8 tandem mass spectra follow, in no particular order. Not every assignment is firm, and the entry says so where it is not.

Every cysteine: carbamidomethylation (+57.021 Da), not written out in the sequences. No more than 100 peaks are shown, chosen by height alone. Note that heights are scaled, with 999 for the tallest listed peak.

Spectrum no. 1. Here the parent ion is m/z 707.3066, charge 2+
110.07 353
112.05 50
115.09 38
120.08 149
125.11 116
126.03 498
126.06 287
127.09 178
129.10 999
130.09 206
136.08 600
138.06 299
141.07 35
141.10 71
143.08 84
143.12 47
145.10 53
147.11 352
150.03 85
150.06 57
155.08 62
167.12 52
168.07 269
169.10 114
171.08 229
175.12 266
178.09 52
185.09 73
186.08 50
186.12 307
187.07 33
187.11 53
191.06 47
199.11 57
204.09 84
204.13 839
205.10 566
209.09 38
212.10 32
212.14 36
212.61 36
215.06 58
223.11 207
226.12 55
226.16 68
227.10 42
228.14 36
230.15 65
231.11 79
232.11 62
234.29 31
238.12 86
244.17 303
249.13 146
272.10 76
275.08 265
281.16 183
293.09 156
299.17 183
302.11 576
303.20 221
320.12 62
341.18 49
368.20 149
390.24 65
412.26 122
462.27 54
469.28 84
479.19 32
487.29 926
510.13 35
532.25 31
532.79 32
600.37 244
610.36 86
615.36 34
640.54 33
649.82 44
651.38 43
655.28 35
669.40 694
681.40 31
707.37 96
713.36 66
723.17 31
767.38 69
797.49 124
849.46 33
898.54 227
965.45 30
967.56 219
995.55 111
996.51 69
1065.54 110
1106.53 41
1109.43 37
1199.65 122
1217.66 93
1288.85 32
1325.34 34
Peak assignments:
m/z 147.11: y1
m/z 204.13: y2
m/z 303.20: y3
m/z 390.24: y4
m/z 487.29: y5
m/z 600.37: y6
m/z 767.38: y7
m/z 996.51: y9
m/z 129.10: y1-H2O
m/z 130.09: y1-NH3
m/z 186.12: y2-H2O
m/z 187.11: y2-NH3
m/z 469.28: y5-H2O
m/z 669.40: y7-H3PO4
m/z 797.49: y8-H3PO4
m/z 898.54: y9-H3PO4
m/z 1065.54: y10-H3PO4
m/z 320.12: b3-H3PO4
m/z 223.11: a2
m/z 341.18: internal-PSVG
m/z 136.08: Imm-Y
Peptide call: YSS[+79.9663]TKS[+79.9663]LPSVGK
How sure: 65%
Runners-up: YS[+79.9663]STKS[+79.9663]LPSVGK (prob. 35%)
Precursor neutral mass: 1412.599 Da

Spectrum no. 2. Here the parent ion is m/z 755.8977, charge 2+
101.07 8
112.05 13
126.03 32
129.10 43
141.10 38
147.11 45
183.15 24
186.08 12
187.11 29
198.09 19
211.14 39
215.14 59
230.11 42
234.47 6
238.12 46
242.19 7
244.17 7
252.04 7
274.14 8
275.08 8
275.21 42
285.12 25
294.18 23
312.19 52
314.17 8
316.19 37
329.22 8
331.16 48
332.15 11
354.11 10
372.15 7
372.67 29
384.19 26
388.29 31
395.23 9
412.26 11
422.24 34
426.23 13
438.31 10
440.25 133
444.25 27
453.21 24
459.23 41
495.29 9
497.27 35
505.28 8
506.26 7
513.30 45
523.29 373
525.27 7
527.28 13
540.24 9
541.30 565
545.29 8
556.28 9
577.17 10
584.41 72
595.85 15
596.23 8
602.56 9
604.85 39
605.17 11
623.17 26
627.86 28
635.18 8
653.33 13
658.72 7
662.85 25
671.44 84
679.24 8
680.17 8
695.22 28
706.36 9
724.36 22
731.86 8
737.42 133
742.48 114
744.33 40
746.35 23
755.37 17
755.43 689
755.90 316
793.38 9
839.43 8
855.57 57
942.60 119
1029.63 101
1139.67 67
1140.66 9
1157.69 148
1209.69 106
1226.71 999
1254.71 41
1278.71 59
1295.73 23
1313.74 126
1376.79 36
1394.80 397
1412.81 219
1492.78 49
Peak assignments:
m/z 147.11: y1
m/z 275.21: y2
m/z 388.29: y3
m/z 584.41: y5
m/z 671.44: y6
m/z 742.48: y7
m/z 855.57: y8
m/z 942.60: y9
m/z 1029.63: y10
m/z 1157.69: y11
m/z 662.85: y12 2+
m/z 706.36: y13 2+
m/z 187.11: b2
m/z 354.11: b3
m/z 129.10: y1-H2O
m/z 1139.67: y11-H2O
m/z 1226.71: y12-H3PO4
m/z 1313.74: y13-H3PO4
m/z 384.19: b4-H3PO4
m/z 755.90: prec 2+
m/z 438.31: internal-PVLK
m/z 101.07: Imm-Q
m/z 1140.66: y11-H2O isotope
Peptide call: VSS[+79.9663]QSSLASPVLKK
How sure: 99%
Runners-up: none
Precursor mass error: +0.3 ppm | Matched intensity: 38% | Precursor neutral mass: 1509.781 Da

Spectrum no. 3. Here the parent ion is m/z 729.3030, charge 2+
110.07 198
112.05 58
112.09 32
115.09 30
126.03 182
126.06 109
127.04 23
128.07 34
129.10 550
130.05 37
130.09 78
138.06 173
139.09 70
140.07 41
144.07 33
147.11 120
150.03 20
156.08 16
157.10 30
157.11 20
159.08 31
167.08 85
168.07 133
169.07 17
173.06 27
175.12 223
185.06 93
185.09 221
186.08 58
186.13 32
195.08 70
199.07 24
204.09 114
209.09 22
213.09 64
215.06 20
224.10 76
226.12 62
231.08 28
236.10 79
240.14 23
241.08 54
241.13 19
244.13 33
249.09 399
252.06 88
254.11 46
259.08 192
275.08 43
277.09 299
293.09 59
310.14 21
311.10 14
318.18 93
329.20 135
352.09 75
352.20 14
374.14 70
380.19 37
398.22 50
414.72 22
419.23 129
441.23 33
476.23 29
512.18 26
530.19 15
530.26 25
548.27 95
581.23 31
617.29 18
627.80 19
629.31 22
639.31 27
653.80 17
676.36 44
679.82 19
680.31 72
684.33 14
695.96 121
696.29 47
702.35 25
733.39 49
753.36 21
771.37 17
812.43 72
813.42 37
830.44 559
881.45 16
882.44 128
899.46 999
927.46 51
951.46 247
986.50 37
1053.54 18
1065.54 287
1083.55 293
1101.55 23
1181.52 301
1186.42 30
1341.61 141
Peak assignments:
m/z 147.11: y1
m/z 318.18: y3
m/z 419.23: y4
m/z 548.27: y5
m/z 676.36: y6
m/z 733.39: y7
m/z 830.44: y8
m/z 1181.52: y11
m/z 277.09: b2
m/z 374.14: b3
m/z 129.10: y1-H2O
m/z 130.09: y1-NH3
m/z 244.13: y2-NH3
m/z 530.26: y5-H2O
m/z 812.43: y8-H2O
m/z 813.42: y8-NH3
m/z 899.46: y9-H3PO4
m/z 986.50: y10-H3PO4
m/z 1083.55: y11-H3PO4
m/z 213.09: b2-CH4SO
m/z 259.08: b2-H2O
m/z 310.14: b3-CH4SO
m/z 530.19: b5-H3PO4
m/z 249.09: a2
m/z 680.31: prec-H3PO4 2+
m/z 157.10: internal-PS-CO
m/z 159.08: internal-TG
m/z 167.08: internal-PS-H2O
m/z 185.09: internal-PS
m/z 186.13: internal-GK
m/z 352.09: internal-PSS[+79.9663]
Peptide call: M[+15.9949]EPSS[+79.9663]PGKETGNK
How sure: 95%
Runners-up: M[+15.9949]EPS[+79.9663]SPGKETGNK (prob. 5%)
Precursor mass error: +0.6 ppm | Matched intensity: 55% | Precursor neutral mass: 1456.591 Da

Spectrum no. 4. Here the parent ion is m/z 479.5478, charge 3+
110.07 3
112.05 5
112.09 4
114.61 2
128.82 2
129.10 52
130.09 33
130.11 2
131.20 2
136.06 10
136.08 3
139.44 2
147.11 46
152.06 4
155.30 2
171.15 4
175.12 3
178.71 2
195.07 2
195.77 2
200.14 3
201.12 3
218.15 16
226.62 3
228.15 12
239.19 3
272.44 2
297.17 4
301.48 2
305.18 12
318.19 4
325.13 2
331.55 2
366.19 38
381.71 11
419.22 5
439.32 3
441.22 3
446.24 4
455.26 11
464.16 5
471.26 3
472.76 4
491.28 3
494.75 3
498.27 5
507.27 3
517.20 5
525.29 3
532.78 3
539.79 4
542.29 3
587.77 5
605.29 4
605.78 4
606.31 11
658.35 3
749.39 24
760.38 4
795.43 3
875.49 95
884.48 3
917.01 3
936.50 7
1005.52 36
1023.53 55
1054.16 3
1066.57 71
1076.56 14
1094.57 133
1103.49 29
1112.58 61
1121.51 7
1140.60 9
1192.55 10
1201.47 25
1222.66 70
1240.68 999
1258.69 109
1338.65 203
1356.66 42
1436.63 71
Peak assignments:
m/z 147.11: y1
m/z 218.15: y2
m/z 305.18: y3
m/z 491.28: y5
m/z 606.31: y6
m/z 381.71: y7 2+
m/z 875.49: y8
m/z 228.15: b2
m/z 517.20: b8 2+
m/z 129.10: y1-H2O
m/z 130.09: y1-NH3
m/z 200.14: y2-H2O
m/z 201.12: y2-NH3
m/z 472.76: y9-H3PO4 2+
m/z 297.17: b3-H3PO4
m/z 464.16: b4-H3PO4
m/z 1121.51: b10-H3PO4
m/z 1201.47: b10-H2O
m/z 1192.55: b11-H3PO4
m/z 1436.63: prec
m/z 112.09: Imm-R-NH3
m/z 130.11: y1-H2O isotope
Peptide call: RAS[+79.9663]S[+79.9663]LRDSVSAK
How sure: 90%
Runners-up: none
Precursor mass error: -0.4 ppm | Matched intensity: 17% | Precursor neutral mass: 1435.622 Da

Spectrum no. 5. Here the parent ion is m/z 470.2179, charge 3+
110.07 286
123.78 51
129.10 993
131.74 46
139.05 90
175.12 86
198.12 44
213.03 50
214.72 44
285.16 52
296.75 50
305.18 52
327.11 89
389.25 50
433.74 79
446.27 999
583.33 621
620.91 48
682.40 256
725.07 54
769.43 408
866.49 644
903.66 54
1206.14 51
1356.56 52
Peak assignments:
m/z 175.12: y1
m/z 389.25: y3
m/z 446.27: y4
m/z 583.33: y5
m/z 682.40: y6
m/z 769.43: y7
m/z 866.49: y8
m/z 433.74: y8 2+
m/z 198.12: b2-H3PO4
m/z 285.16: b3-H3PO4
m/z 110.07: Imm-H
Peptide call: S[+79.9663]KSCPSVHGTLR
How sure: 90%
Runners-up: SKS[+79.9663]CPSVHGTLR (prob. 5%)
Precursor mass error: -0.8 ppm | Matched intensity: 67% | Precursor neutral mass: 1407.632 Da

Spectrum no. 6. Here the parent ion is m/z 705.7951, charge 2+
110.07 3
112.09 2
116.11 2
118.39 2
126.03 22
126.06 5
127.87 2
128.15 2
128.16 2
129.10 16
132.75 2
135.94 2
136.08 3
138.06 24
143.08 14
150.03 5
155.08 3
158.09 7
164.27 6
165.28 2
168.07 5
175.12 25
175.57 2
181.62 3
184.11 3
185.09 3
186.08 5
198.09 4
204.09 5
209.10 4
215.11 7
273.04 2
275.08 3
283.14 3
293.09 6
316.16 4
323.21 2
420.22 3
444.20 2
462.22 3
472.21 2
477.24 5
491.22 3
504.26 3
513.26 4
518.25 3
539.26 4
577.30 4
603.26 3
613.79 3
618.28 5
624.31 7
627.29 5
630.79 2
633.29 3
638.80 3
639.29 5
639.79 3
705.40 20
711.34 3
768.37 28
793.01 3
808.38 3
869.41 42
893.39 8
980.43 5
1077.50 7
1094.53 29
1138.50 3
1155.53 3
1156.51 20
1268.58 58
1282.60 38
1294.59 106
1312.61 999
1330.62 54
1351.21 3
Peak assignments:
m/z 175.12: y1
m/z 420.22: y4
m/z 477.24: y5
m/z 624.31: y6
m/z 711.34: y7
m/z 768.37: y8
m/z 869.41: y9
m/z 513.26: y10 2+
m/z 158.09: y1-NH3
m/z 215.11: y2-NH3
m/z 316.16: y3-NH3
m/z 504.26: y10-H2O 2+
m/z 1094.53: y11-H3PO4
m/z 444.20: b4-H3PO4
m/z 893.39: b9-H3PO4
m/z 980.43: b10-H3PO4
m/z 1138.50: b12-H3PO4
m/z 112.09: Imm-R-NH3
Peptide call: SMS[+79.9663]RTGSFGSTGR
How sure: 65%
Runners-up: S[+79.9663]MSRTGSFGSTGR (prob. 20%)
Precursor neutral mass: 1409.576 Da

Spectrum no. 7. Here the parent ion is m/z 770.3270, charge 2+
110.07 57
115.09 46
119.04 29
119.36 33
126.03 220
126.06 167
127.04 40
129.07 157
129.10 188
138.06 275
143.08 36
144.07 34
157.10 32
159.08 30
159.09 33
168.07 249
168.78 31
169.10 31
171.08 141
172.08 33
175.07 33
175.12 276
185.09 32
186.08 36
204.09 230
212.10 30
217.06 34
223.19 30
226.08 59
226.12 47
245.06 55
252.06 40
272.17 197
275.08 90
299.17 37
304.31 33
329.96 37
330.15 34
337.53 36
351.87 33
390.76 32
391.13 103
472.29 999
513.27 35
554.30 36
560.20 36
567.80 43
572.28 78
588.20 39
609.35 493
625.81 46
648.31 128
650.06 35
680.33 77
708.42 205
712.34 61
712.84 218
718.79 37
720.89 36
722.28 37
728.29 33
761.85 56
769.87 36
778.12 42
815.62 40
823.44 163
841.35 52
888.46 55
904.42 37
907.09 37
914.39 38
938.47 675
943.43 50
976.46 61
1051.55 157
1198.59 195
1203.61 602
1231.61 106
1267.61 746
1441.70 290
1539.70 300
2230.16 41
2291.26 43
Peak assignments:
m/z 175.12: y1
m/z 472.29: y4
m/z 609.35: y5
m/z 708.42: y6
m/z 823.44: y7
m/z 938.47: y8
m/z 1051.55: y9
m/z 1198.59: y10
m/z 175.07: b2
m/z 1267.61: y11-H3PO4
m/z 391.13: b4-H3PO4
m/z 110.07: Imm-H
Peptide call: SSS[+79.9663]M[+15.9949]IDDVHPTVR
How sure: 75%
Runners-up: S[+79.9663]SSM[+15.9949]IDDVHPTVR (prob. 20%)
Precursor neutral mass: 1538.639 Da

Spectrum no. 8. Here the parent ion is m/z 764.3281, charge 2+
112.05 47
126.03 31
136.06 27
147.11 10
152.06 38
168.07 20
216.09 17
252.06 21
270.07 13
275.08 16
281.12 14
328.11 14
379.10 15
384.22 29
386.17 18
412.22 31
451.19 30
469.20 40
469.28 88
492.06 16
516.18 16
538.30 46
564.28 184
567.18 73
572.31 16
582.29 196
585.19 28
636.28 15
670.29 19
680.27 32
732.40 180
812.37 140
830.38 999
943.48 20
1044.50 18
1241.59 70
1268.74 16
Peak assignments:
m/z 147.11: y1
m/z 469.28: y5
m/z 636.28: y6
m/z 830.38: y8
m/z 943.48: y9
m/z 1044.50: y10
m/z 670.29: y12 2+
m/z 585.19: b5
m/z 538.30: y6-H3PO4
m/z 732.40: y8-H3PO4
m/z 812.37: y8-H2O
m/z 1241.59: y12-H3PO4
m/z 386.17: b4-H3PO4
m/z 567.18: b5-H2O
m/z 680.27: b6-H2O
m/z 516.18: internal-PPS[+79.9663]PG
Peptide call: TSS[+79.9663]QTIPPS[+79.9663]PGPAK
How sure: 85%
Runners-up: none
Precursor mass error: -0.2 ppm | Matched intensity: 68% | Precursor neutral mass: 1526.642 Da

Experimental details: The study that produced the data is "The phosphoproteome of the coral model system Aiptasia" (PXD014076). The sample was obtained from Exaiptasia diaphana. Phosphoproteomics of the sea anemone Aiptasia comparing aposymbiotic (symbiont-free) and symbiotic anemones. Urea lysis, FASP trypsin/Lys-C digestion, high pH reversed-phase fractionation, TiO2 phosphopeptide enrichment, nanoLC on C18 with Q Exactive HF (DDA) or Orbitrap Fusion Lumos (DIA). Digestion was done with trypsin. Fragment peaks have been charge-reduced to 1+ wherever their charge could be determined.